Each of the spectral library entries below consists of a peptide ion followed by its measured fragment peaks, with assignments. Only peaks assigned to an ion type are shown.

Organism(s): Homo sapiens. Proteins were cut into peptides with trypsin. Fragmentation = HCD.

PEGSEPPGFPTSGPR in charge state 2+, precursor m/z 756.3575
[175.119,3] = y1
[199.108,12] = a2
[227.102,21] = b2
[284.124,14] = b3
[353.146,5] = b4-H2O
[371.156,9] = b4
[399.202,3] = y4-NH3
[458.237,4] = y9 2+
[472.205,7] = a5
[482.188,15] = b5-H2O
[500.199,28] = b5
[506.764,39] = y10 2+
[614.326,17] = y6
[818.417,6] = y8
[898.395,3] = b9
[915.467,20] = y9
[994.518,4] = y10-H2O
[995.502,4] = y10-NH3
[1012.521,100] = y10
[1141.564,6] = y11
[1228.593,3] = y12
[1285.621,13] = y13
[1414.662,3] = y14
Estimated probability: 99%

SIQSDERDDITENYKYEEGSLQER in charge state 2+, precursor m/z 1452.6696
[175.120,29] = y1
[516.204,6] = int. DERD
[689.361,39] = y6
[816.394,6] = b7
[818.403,27] = y7
[931.411,54] = b8
[1046.443,57] = b9
[1110.509,12] = y9
[1123.026,24] = y18 2+
[1159.537,5] = b10
[1178.533,13] = y19-H2O 2+
[1187.548,100] = y19 2+
[1238.607,4] = y10
[1389.626,17] = b12
[1401.660,13] = y11
[1443.660,87] = precursor-H2O 2+
[1515.720,17] = y12
[1858.888,34] = y15
[1956.886,5] = y16-NH3
[1973.917,23] = y16
[2215.991,11] = b18
Estimated probability: 99%